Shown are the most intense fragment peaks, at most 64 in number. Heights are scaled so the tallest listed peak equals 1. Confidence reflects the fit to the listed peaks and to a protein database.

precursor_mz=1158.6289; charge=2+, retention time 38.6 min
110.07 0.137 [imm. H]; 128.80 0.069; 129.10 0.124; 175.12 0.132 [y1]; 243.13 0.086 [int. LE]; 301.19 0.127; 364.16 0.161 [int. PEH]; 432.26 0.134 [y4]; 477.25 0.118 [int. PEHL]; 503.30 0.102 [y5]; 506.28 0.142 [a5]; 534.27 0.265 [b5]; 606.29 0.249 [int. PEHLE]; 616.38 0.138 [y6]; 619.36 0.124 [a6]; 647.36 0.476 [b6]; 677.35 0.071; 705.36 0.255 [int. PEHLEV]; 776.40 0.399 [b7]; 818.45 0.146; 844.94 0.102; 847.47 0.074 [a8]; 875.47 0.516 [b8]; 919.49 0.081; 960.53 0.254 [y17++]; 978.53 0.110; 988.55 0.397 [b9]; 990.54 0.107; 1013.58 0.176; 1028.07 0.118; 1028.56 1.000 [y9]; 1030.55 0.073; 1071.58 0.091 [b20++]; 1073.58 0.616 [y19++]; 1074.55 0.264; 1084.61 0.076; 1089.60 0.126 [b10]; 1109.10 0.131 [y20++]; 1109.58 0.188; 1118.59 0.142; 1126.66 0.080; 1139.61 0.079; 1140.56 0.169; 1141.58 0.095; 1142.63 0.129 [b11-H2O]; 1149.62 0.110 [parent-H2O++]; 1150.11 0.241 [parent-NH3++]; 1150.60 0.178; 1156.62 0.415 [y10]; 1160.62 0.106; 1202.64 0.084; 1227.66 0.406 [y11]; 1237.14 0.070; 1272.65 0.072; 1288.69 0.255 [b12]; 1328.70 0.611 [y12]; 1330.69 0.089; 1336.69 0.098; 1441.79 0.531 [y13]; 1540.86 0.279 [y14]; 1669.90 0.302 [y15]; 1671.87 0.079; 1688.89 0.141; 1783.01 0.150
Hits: {"VAPEHLEVLTAQPWELAGSLR": 0.99}
Modifications: none
Monoisotopic mass: 2315.2274 Da
Precursor error: +6.8 ppm
Matched intensity: 73%
Bond coverage: 15 of 20
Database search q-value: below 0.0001
Protein: Histidinol dehydrogenase (hisD, P62457)
Neutral mass: 2315.243 Da
Order not fixed by the main ion series: P3-E4, P13-E15, G18-L20

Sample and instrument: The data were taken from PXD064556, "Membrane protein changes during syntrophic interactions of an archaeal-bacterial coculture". Organisms in this study: Nitratidesulfovibrio vulgaris str. Hildenborough and Methanococcus maripaludis S2. Experimental condition: material: whole cells; medium: CCMA medium, anaerobic, 37 °C; time: stationary phase. The peptides result from digestion with trypsin. Mass spectrometer Orbitrap Exploris 480, fragmentation HCD.